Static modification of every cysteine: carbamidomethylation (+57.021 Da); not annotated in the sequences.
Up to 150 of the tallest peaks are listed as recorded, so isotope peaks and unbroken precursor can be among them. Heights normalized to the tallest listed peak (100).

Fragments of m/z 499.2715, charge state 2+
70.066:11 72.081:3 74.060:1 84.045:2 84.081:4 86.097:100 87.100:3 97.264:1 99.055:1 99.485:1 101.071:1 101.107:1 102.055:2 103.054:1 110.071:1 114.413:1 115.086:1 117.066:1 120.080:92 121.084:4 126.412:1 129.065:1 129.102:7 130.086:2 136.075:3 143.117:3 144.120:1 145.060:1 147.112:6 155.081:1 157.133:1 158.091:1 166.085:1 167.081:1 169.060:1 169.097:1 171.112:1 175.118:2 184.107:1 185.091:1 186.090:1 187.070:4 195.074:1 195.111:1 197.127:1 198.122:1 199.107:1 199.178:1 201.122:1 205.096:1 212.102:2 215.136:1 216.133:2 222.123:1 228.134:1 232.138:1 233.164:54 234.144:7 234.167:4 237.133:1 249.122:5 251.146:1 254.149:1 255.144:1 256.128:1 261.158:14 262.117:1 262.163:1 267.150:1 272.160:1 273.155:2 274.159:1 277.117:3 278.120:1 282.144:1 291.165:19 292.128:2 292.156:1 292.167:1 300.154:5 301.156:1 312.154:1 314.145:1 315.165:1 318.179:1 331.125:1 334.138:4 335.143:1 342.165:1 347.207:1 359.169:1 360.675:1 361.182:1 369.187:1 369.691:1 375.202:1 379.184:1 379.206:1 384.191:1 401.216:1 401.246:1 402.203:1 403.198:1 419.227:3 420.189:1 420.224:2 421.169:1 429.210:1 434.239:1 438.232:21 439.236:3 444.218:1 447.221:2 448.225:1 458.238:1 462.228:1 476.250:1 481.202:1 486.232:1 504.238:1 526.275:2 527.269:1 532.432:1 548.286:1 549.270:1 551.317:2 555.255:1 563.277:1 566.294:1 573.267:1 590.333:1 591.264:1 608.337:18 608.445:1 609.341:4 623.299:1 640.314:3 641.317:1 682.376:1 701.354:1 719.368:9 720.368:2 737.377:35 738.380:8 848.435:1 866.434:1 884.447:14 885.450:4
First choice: LFEGLFGSK, 99%
Modified residues: none; Elemental formula: C48H72N10O13; Precursor mass error: +0.4 ppm; Intensity explained: 87%; Bonds covered: 8 of 8; Taxon: Phaeodactylum tricornutum; Neutral mass: 996.528 Da; Residues whose order the peaks leave open: none
Peak labels:
86.10: imm L/I
120.08: imm F
233.16: a2
737.38: y7
438.23: y4
291.17: y3
608.34: y6
884.45: y8
261.16: b2
719.37: y7-H2O
738.38: y7 isotope
129.10: y1-H2O
234.14: y2
147.11: y1
249.12: FE-CO internal
300.15: EGL internal
234.17: a2 isotope
84.08: imm K-NH3
121.08: imm F isotope
187.07: EG internal
334.14: FEG internal
885.45: y8 isotope
609.34: y6 isotope
277.12: FE internal
439.24: y4 isotope
419.23: a4
87.10: imm L/I isotope
143.12: GL-CO internal
720.37: y7-H2O isotope
216.13: y2-H2O
273.16: y3-H2O
551.32: y5
420.22: y4-H2O
130.09: y1-NH3
102.06: imm E
84.05: imm E-H2O
292.13: FGS internal
447.22: b4
205.10: FG internal
429.21: b4-H2O
318.18: GLF internal
375.20: GLFG internal
292.17: y3 isotope
282.14: EGL-H2O internal
169.06: EG-H2O internal
171.11: GL internal
262.16: b2 isotope
866.43: y8-H2O
301.16: EGL internal isotope
278.12: FE internal isotope
448.23: b4 isotope
335.14: FEG internal isotope
144.12: GL-CO internal isotope
274.16: y3-H2O isotope
145.06: GS internal
101.11: imm K
117.07: GS-CO internal

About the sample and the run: Organism(s): Phaeodactylum tricornutum. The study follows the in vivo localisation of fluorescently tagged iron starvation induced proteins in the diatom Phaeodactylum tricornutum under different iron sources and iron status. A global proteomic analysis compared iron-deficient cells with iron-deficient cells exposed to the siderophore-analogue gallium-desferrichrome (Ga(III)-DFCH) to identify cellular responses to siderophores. The sample: material: cells. Protein digestion was performed with trypsin. Data acquired on Q Exactive Plus.